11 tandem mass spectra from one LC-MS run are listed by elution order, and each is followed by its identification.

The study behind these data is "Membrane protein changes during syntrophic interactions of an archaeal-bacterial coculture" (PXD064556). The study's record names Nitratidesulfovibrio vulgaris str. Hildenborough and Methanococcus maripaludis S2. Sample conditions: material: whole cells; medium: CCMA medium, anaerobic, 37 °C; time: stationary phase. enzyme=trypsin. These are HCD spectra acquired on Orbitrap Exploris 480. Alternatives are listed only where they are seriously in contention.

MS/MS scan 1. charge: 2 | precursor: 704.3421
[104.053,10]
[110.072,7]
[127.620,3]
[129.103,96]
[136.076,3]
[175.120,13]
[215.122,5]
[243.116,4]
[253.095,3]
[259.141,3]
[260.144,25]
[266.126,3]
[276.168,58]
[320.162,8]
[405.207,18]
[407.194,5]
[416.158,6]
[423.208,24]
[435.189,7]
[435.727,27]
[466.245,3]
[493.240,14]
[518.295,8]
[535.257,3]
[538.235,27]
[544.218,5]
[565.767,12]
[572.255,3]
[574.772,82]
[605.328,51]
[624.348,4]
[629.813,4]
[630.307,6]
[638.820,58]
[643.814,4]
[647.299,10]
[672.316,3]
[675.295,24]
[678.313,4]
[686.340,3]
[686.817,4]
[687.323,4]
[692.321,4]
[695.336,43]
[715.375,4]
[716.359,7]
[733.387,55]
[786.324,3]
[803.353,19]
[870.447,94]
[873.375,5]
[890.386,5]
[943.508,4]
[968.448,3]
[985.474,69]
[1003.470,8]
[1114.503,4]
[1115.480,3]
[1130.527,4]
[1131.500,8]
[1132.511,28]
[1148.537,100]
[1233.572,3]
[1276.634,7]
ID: MKYDHQSIETR
Reliability: secure, 99%
Other candidates: none in contention
Explained peaks: y1 (175.120), y2 (276.168), y3 (405.207), y4 (518.295), y5 (605.328), y6 (733.387), y7 (870.447), y7 2+ (435.727), y8 (985.474), y8 2+ (493.240), y9 (1148.537), y9 2+ (574.772), y10 (1276.634), y10 2+ (638.820), b2 (260.144), b3 (423.208), b4 (538.235), b5 (675.295), b6 (803.353), b7 (890.386), b8 (1003.470), b9 (1132.511), b10 (1233.572), y2-NH3 (259.141), y6-H2O (715.375), y6-NH3 (716.359), y8-NH3 (968.448), y9-H2O (1130.527), y9-H2O 2+ (565.767), y10-H2O 2+ (629.813), y10-NH3 2+ (630.307), b2-NH3 (243.116), b6-NH3 (786.324), b9-H2O (1114.503), b9-NH3 (1115.480), a5 (647.299), prec-H2O 2+ (695.336), int(DH) (253.095), int(HQ) (266.126), int(KYD) (407.194), int(YDH) (416.158), int(HQSI) (466.245), int(YDHQ) (544.218), immonium M (104.053), immonium H (110.072), immonium Y (136.076)

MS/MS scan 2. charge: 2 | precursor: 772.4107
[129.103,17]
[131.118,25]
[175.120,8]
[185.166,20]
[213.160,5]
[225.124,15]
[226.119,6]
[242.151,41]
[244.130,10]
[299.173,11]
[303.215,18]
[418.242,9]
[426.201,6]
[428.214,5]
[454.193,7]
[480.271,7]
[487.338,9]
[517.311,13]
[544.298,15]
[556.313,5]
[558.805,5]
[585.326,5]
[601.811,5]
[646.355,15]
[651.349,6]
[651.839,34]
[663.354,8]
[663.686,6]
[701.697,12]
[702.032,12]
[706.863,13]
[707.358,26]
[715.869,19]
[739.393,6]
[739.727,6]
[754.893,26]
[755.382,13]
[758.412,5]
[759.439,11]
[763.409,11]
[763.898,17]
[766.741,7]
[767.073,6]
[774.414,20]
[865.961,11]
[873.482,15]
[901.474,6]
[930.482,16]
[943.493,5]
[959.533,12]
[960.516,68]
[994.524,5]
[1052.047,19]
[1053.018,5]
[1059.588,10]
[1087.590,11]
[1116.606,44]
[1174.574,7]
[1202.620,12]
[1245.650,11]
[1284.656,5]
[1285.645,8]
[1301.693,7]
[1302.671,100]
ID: LQGEGVSNLEVDRK
Reliability: secure, 99%
Other candidates: none in contention
Explained peaks: y2 (303.215), y3 (418.242), y4 (517.311), y5 (646.355), y6 (759.439), y7 (873.482), y8 (960.516), y9 (1059.588), y10 (1116.606), y10 2+ (558.805), y11 (1245.650), y12 (1302.671), y12 2+ (651.839), y13 2+ (715.869), b2 (242.151), b3 (299.173), b4 (428.214), y1-H2O (129.103), y8-NH3 (943.493), y12-H2O (1284.656), y12-NH3 (1285.645), y13-H2O 2+ (706.863), y13-NH3 2+ (707.358), b2-NH3 (225.124), prec-H2O 2+ (763.409), prec-NH3 2+ (763.898), int(GVS-H2O) (226.119), int(GVS) (244.130)

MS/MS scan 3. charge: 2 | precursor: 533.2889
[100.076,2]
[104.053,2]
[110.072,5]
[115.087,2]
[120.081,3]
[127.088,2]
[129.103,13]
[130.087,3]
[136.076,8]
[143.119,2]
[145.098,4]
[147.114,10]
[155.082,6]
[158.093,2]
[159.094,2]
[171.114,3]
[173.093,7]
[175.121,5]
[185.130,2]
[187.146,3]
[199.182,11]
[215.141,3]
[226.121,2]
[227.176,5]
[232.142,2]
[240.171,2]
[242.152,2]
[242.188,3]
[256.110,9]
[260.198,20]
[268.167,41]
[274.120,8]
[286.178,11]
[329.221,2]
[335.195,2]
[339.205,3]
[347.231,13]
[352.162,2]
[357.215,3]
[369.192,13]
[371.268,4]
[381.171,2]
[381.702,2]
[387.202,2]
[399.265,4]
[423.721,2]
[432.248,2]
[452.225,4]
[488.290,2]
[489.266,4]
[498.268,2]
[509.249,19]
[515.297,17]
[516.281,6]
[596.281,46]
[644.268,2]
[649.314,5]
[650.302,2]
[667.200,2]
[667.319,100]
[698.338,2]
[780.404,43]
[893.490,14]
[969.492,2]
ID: ATLIASGGYGR
Reliability: secure, 99%
Other candidates: none in contention
Explained peaks: y1 (175.121), y2 (232.142), y4 (452.225), y5 (509.249), y6 (596.281), y7 (667.319), y8 (780.404), y9 (893.490), b2 (173.093), b3 (286.178), b4 (399.265), y1-NH3 (158.093), y7-H2O (649.314), y8-H2O 2+ (381.702), b2-H2O (155.082), b3-H2O (268.167), a2 (145.098), a4 (371.268), int(IA) (185.130), int(TL-CO) (187.146), int(LI-CO) (199.182), int(TL) (215.141), int(LI) (227.176), immonium Y (136.076)

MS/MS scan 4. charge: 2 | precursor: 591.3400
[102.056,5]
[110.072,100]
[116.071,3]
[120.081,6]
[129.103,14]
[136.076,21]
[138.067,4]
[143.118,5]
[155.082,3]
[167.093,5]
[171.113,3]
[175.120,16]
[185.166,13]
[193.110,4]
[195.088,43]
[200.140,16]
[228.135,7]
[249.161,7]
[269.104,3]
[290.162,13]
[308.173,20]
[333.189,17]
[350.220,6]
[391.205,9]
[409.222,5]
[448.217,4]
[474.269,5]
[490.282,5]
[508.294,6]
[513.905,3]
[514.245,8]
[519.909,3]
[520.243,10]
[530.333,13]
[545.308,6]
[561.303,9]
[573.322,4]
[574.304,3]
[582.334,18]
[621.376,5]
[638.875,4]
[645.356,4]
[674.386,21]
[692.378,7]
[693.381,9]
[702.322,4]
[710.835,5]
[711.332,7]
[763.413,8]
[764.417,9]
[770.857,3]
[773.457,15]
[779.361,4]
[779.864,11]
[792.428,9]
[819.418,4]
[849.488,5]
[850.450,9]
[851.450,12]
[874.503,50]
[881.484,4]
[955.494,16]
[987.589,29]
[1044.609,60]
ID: HGITVIIDSAR
Reliability: secure, 99%
Other candidates: none in contention
Explained peaks: y1 (175.120), y3 (333.189), y4 (448.217), y5 (561.303), y6 (674.386), y7 (773.457), y8 (874.503), y9 (987.589), y10 (1044.609), b2 (195.088), b3 (308.173), b4 (409.222), b5 (508.294), b6 (621.376), b8 (849.488), b3-H2O (290.162), b5-H2O (490.282), a2 (167.093), prec-H2O 2+ (582.334), int(GI-CO) (143.118), int(GI) (171.113), immonium H (110.072)
Probably mixed in: VIHMNEGHSAFAGLER, charge 3, m/z 589.96; its peaks: b3 (350.220), y4 (474.269), y5 (545.308), y6 (692.378), y7 (763.413), y8 (850.450)

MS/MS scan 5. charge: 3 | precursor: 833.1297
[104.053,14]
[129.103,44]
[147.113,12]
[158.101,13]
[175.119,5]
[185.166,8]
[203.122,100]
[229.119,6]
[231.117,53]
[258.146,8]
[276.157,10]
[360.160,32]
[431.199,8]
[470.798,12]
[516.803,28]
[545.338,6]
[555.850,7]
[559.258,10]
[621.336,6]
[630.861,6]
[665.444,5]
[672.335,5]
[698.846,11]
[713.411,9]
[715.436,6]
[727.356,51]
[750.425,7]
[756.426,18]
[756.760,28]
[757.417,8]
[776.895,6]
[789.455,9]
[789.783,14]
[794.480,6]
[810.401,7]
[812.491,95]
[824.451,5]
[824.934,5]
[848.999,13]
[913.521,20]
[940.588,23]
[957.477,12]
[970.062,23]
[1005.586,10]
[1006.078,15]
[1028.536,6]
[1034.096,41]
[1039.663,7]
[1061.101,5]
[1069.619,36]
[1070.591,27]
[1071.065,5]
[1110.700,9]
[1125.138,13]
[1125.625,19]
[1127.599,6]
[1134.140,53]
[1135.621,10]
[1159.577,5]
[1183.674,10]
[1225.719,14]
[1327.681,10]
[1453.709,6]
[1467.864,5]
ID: MVEAGALETKEIDAVKPGLGLVEK
Reliability: secure, 99%
Other candidates: none in contention
Explained peaks: y1 (147.113), y2 (276.157), y5 (545.338), y7 (715.436), y8 (812.491), y9 (940.588), y9 2+ (470.798), y10 (1039.663), y11 (1110.700), y11 2+ (555.850), y12 (1225.719), y14 (1467.864), y16 2+ (848.999), y17 2+ (913.521), y18 2+ (970.062), y19 2+ (1005.586), y20 2+ (1034.096), y21 2+ (1069.619), y21 3+ (713.411), y22 2+ (1134.140), y22 3+ (756.426), y23 2+ (1183.674), y23 3+ (789.455), b2 (231.117), b3 (360.160), b4 (431.199), b6 (559.258), b7 (672.335), b11 (1159.577), y1-H2O (129.103), y2-H2O (258.146), y8-H2O (794.480), y21-NH3 2+ (1061.101), y22-H2O 2+ (1125.138), y22-NH3 2+ (1125.625), a2 (203.122), int(VE) (229.119), immonium M (104.053), y22 3+ iso1 (756.760), y23 3+ iso1 (789.783)

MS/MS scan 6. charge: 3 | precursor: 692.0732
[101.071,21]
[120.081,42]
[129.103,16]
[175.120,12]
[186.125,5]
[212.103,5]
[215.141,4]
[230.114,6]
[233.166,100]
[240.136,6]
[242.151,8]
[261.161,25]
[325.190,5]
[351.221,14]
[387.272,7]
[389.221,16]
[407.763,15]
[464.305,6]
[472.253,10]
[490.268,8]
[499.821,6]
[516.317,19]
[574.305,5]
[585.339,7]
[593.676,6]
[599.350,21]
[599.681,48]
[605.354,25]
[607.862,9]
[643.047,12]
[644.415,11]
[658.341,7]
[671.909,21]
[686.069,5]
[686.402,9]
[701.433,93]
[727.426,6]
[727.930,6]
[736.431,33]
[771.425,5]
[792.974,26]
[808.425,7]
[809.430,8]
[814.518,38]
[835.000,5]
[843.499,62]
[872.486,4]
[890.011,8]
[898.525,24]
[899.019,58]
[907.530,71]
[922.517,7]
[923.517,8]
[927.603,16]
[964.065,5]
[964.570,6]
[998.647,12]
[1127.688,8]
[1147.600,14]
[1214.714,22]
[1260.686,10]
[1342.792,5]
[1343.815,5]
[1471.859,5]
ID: FIQTIEKSEALIGKEVLR
Reliability: secure, 99%
Other candidates: none in contention
Explained peaks: y1 (175.120), y3 (387.272), y4 (516.317), y5 (644.415), y6 (701.433), y6 2+ (351.221), y7 (814.518), y7 2+ (407.763), y8 (927.603), y8 2+ (464.305), y9 (998.647), y9 2+ (499.821), y10 (1127.688), y11 (1214.714), y11 2+ (607.862), y12 2+ (671.909), y13 (1471.859), y13 2+ (736.431), y14 2+ (792.974), y15 2+ (843.499), y16 2+ (907.530), y16 3+ (605.354), y17 2+ (964.065), y17 3+ (643.047), b2 (261.161), b3 (389.221), b4 (490.268), b10 (1147.600), b10 2+ (574.305), b11 (1260.686), y11-NH3 2+ (599.350), y13-H2O 2+ (727.426), y16-H2O 2+ (898.525), y16-NH3 2+ (899.019), b4-H2O (472.253), b5-H2O (585.339), a2 (233.166), prec-H2O 3+ (686.069), prec-NH3 3+ (686.402), int(GK) (186.125), int(QT-H2O) (212.103), int(TI) (215.141), int(QT) (230.114), int(IQ) (242.151), immonium Q (101.071), immonium F (120.081), y13-H2O 2+ iso1 (727.930), y17 2+ iso1 (964.570)

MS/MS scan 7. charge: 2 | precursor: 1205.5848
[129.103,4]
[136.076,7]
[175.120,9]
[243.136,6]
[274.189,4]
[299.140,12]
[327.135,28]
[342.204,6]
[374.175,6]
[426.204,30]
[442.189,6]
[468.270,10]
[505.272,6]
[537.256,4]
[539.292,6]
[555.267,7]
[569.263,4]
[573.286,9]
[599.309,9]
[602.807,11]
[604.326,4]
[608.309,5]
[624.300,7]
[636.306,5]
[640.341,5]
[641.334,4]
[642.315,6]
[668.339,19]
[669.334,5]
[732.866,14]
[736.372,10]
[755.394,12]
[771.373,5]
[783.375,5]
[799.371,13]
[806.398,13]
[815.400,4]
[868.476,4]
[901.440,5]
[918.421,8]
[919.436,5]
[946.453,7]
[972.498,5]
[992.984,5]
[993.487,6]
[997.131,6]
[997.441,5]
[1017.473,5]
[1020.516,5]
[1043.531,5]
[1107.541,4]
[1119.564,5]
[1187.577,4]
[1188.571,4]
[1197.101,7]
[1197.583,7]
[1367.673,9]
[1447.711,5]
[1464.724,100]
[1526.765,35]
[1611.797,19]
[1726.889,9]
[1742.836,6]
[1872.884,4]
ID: YYVLEMFPYPSGNIHMGHVR
Reliability: secure, 99%
Other candidates: none in contention
Explained peaks: y1 (175.120), y2 (274.189), y4 (468.270), y5 (599.309), y6 (736.372), y9 (1020.516), y11 2+ (602.807), y12 (1367.673), y13 (1464.724), y13 2+ (732.866), y14 (1611.797), y14 2+ (806.398), y15 (1742.836), y17 2+ (992.984), b2 (327.135), b3 (426.204), b4 (539.292), b5 (668.339), b6 (799.371), y11-NH3 (1187.577), a2 (299.140), a5 (640.341), a6 (771.373), int(LE) (243.136), int(VLE) (342.204), int(LEM) (374.175), int(YVLE) (505.272), immonium Y (136.076), y17 2+ iso1 (993.487), y11-NH3 iso1 (1188.571)

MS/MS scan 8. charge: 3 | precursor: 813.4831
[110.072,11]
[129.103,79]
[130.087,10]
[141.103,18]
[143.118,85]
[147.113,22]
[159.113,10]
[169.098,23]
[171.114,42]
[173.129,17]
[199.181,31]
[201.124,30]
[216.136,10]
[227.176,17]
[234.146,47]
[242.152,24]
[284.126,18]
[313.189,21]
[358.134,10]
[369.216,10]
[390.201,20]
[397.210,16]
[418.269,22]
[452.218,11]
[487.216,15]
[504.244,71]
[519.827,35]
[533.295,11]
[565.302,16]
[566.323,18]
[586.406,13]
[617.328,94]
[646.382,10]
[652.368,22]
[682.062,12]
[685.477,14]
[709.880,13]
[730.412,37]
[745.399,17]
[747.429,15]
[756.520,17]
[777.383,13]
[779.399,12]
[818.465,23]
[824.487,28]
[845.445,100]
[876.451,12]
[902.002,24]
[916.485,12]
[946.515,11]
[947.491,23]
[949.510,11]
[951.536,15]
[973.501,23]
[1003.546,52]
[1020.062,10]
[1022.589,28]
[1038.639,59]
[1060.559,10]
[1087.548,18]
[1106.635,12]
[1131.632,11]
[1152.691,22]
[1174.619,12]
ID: LLPAPADLPDVALNPNAAVVLAKR
Reliability: probable, 90%
Other candidates: none in contention
Explained peaks: y5 (586.406), y6 (685.477), y7 (756.520), y10 (1038.639), y10 2+ (519.827), y11 (1152.691), y16 2+ (824.487), y20 2+ (1022.589), y22 2+ (1106.635), b2 (227.176), b10 (1003.546), a2 (199.181), int(AAV) (242.152), int(PAD) (284.126), int(PADL) (397.210), int(PAPAD) (452.218), int(PAPADL) (565.302)

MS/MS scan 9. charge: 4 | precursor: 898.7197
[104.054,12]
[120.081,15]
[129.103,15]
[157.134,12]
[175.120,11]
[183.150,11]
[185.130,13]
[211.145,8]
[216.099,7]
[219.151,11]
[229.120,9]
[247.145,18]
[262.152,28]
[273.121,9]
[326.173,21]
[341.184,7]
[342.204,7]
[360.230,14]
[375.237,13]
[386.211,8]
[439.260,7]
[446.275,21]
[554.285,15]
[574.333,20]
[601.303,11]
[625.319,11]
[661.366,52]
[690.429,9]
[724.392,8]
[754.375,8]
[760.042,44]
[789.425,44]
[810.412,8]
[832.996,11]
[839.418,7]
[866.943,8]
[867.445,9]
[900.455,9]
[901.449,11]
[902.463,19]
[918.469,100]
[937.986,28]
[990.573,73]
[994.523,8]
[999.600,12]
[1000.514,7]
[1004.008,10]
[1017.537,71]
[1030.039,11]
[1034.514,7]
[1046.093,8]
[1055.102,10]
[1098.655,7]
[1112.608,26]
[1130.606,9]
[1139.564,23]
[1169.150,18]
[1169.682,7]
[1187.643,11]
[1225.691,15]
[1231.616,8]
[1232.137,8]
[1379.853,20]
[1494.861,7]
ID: IAPLDLDAVDTLGLSGHDIAAMTNGLVEQSQALSR
Reliability: probable, 90%
Other candidates: none in contention
Explained peaks: y1 (175.120), y2 (262.152), y3 (375.237), y4 (446.275), y5 (574.333), y6 (661.366), y7 (789.425), y8 (918.469), y9 (1017.537), y11 (1187.643), b2 (185.130), b18 2+ (902.463), b20 2+ (994.523), b21 2+ (1030.039), b25 2+ (1231.616), y7-H2O 2+ (386.211), y8-H2O (900.455), y8-NH3 (901.449), y9-NH3 (1000.514), y10-H2O (1112.608), a2 (157.134), int(PL-CO) (183.150), int(PL) (211.145), int(TN) (216.099), int(LD) (229.120), int(TNG) (273.121), int(PLD) (326.173), int(LDL) (342.204), int(PLDL) (439.260), int(PLDLD) (554.285), int(PLDLDA) (625.319), immonium M (104.054)

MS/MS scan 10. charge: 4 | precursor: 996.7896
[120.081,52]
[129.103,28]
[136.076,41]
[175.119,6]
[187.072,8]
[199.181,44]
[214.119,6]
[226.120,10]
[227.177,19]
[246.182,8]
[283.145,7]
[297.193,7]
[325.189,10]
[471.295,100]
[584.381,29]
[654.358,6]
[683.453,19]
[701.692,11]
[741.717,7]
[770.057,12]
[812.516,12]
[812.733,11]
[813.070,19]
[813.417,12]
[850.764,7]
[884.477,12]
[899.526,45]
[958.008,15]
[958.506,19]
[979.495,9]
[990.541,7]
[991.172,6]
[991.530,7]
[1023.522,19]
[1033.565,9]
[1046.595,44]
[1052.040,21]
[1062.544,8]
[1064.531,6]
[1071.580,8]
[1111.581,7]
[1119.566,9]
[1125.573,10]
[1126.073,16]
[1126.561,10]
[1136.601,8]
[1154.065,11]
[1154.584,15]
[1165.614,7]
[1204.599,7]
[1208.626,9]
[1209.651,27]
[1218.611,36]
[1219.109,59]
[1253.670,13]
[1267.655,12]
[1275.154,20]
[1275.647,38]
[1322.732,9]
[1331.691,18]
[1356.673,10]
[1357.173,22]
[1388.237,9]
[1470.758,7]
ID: IIPTDGGPVLHMLRPDAPLFMGFGELYFSEVLPGAVK
Reliability: probable, 90%
Other candidates: none in contention
Explained peaks: y2 (246.182), y5 (471.295), y6 (584.381), y7 (683.453), y9 (899.526), y10 (1046.595), y11 (1209.651), y12 (1322.732), b2 (227.177), b7 (654.358), b21 2+ (1136.601), b25 2+ (1331.691), b26 2+ (1388.237), y1-H2O (129.103), a2 (199.181), int(DA) (187.072), int(PGA) (226.120), int(PGAV) (325.189), immonium F (120.081), immonium Y (136.076)

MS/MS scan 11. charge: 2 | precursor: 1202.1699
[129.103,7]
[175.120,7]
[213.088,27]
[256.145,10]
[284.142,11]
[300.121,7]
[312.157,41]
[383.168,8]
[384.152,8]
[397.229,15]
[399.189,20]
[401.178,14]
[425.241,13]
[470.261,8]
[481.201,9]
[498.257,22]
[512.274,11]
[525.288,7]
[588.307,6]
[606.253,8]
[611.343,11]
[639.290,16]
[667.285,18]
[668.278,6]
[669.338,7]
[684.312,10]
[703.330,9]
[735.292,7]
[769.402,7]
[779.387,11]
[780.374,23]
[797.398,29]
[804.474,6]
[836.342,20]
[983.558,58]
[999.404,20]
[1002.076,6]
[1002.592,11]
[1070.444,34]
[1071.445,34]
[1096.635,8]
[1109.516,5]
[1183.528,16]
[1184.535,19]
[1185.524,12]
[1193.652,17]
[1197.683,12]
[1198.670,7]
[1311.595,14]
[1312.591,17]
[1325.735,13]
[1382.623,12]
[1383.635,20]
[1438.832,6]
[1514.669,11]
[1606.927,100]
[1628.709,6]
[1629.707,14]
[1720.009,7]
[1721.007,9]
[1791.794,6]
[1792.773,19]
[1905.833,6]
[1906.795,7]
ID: QSANPWLPALQTLPGGIEELLR
Reliability: probable, 90%
Other candidates: none in contention
Explained peaks: y1 (175.120), y9 (983.558), y10 (1096.635), y11 (1197.683), y12 (1325.735), y13 (1438.832), y15 (1606.927), y16 (1720.009), y18 2+ (1002.076), b4 (401.178), b6 (684.312), b7 (797.398), b4-H2O (383.168), b4-NH3 (384.152), b5-NH3 (481.201), b6-NH3 (667.285), b7-H2O (779.387), b7-NH3 (780.374), a7 (769.402), prec-NH3 2+ (1193.652), y16 iso1 (1721.007)